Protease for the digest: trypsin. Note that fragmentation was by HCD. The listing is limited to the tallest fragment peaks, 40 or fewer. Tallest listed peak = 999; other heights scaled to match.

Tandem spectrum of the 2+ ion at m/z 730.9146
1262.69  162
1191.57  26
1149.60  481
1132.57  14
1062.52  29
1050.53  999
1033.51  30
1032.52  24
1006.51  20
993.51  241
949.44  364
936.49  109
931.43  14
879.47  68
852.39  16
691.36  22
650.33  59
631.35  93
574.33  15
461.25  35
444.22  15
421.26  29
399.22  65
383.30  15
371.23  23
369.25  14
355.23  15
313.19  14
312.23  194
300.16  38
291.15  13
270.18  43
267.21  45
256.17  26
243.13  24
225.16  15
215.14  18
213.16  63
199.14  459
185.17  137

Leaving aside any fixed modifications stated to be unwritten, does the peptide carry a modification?
None.

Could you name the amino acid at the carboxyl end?
The residue is arginine (R).

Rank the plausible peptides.
#1 VVIVGGGFTGLNTAR (99%)

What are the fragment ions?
{"y11": 1050.53, "y12": 1149.60, "b2": 199.14, "y10": 993.51, "b3": 312.23, "y13": 1262.69, "internal VI-CO": 185.17, "y9": 936.49, "y6": 631.35, "y8": 879.47, "internal VI": 213.16, "internal IVG": 270.18, "y4": 461.25, "y11-NH3": 1033.51, "y11-H2O": 1032.52, "y5": 574.33, "y4-NH3": 444.22, "internal VIVG": 369.25, "y12-NH3": 1132.57}

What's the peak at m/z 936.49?
Peak m/z 936.49 -> y9: the last 9 residues (GFTGLNTAR), charge 1+.

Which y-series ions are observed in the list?
y4, y5, y6, y8, y9, y10, y11, y12 and y13.